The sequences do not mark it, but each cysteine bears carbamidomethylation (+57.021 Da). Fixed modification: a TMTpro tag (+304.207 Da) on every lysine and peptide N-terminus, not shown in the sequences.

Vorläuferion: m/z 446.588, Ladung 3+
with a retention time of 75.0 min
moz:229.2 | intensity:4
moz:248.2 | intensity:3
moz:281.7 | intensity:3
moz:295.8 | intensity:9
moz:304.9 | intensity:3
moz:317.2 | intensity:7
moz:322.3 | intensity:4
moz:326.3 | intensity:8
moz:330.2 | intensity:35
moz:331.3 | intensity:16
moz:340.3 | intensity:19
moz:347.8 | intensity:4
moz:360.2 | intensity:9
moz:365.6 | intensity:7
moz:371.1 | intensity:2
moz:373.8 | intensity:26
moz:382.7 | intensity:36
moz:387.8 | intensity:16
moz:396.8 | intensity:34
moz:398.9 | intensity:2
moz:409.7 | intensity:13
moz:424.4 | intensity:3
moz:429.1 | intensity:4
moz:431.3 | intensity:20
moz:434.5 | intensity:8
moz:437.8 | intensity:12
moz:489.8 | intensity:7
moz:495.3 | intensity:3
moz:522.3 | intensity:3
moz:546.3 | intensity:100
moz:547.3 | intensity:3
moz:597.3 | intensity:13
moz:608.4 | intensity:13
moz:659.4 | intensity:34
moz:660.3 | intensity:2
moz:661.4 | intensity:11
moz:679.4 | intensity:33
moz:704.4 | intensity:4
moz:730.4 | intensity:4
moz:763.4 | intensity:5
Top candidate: W[Trp->Kynurenin]LAIDANAR
ID confidence: probable
Molecular formula: C53[13C]7H97N15[15N]2O17
Theoretical neutral mass: 1336.7424 Da
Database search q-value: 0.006
Protein: Importin subunit beta-1 (KPNB1, Q14974)
Residues: 80-88
Order not fixed by the main ion series: N7-R9
Fragment ions:
moz:229.2 | intensity:4 | ann:y2-NH3
moz:248.2 | intensity:3 | ann:?
moz:281.7 | intensity:3 | ann:?
moz:295.8 | intensity:9 | ann:?
moz:304.9 | intensity:3 | ann:?
moz:317.2 | intensity:7 | ann:?
moz:322.3 | intensity:4 | ann:?
moz:326.3 | intensity:8 | ann:?
moz:330.2 | intensity:35 | ann:y6++
moz:331.3 | intensity:16 | ann:?
moz:340.3 | intensity:19 | ann:b3++
moz:347.8 | intensity:4 | ann:?
moz:360.2 | intensity:9 | ann:y3
moz:365.6 | intensity:7 | ann:y7++
moz:371.1 | intensity:2 | ann:?
moz:373.8 | intensity:26 | ann:?
moz:382.7 | intensity:36 | ann:?
moz:387.8 | intensity:16 | ann:b4-H2O++
moz:396.8 | intensity:34 | ann:b4++
moz:398.9 | intensity:2 | ann:?
moz:409.7 | intensity:13 | ann:?
moz:424.4 | intensity:3 | ann:?
moz:429.1 | intensity:4 | ann:?
moz:431.3 | intensity:20 | ann:y4
moz:434.5 | intensity:8 | ann:?
moz:437.8 | intensity:12 | ann:?
moz:489.8 | intensity:7 | ann:b6++
moz:495.3 | intensity:3 | ann:b1
moz:522.3 | intensity:3 | ann:?
moz:546.3 | intensity:100 | ann:y5
moz:547.3 | intensity:3 | ann:y5 iso1
moz:597.3 | intensity:13 | ann:?
moz:608.4 | intensity:13 | ann:b2
moz:659.4 | intensity:34 | ann:y6
moz:660.3 | intensity:2 | ann:y6 iso1
moz:661.4 | intensity:11 | ann:b3-H2O
moz:679.4 | intensity:33 | ann:b3
moz:704.4 | intensity:4 | ann:?
moz:730.4 | intensity:4 | ann:y7
moz:763.4 | intensity:5 | ann:?

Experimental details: Organism(s): Homo sapiens. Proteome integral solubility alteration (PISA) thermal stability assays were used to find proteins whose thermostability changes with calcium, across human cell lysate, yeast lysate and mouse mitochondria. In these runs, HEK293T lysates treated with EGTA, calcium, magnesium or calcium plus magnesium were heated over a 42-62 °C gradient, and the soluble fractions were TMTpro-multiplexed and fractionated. Proteins were cut into peptides with trypsin. Fragment spectra were generated by CID and measured on Orbitrap Eclipse. Fragment tolerance: 0.5 m/z.